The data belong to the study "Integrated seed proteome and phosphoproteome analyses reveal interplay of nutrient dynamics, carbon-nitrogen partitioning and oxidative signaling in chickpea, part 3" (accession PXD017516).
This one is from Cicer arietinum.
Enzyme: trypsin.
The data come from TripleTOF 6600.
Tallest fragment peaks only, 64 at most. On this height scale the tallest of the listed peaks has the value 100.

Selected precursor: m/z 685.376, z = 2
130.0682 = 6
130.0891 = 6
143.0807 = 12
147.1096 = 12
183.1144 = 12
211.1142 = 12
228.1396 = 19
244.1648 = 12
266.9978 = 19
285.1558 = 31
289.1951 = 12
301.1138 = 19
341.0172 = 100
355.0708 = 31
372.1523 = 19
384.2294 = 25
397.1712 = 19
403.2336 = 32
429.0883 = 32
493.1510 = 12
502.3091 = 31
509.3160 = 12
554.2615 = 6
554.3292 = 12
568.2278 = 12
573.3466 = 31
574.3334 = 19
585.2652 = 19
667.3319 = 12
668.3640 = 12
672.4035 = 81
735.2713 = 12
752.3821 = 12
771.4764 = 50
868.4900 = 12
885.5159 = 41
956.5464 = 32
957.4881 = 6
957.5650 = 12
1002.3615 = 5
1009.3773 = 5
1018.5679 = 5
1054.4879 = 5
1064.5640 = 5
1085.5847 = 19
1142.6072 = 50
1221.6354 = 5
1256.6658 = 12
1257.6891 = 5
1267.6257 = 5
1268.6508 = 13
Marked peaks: y4 403.2336, y6 573.3466, y7 672.4035, y8 771.4764, y9 885.5159, y10 956.5464, y11 1085.5847, y12 1142.6072, y13 1256.6658, b3 285.1558, y9-NH3 868.4900, b4-NH3 397.1712, int. AA 143.0807, int. NGE 301.1138, int. NGEA 372.1523
Peptide: INGEANVVAVNAAK
Confidence in the match: near certain
Also possible: none close
PTMs: none | Formula: C58H100N18O20 | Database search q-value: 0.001 | Organism: Cicer arietinum | Precursor neutral mass: 1368.737 Da | Order taken from the database: A9-V10, N11-K14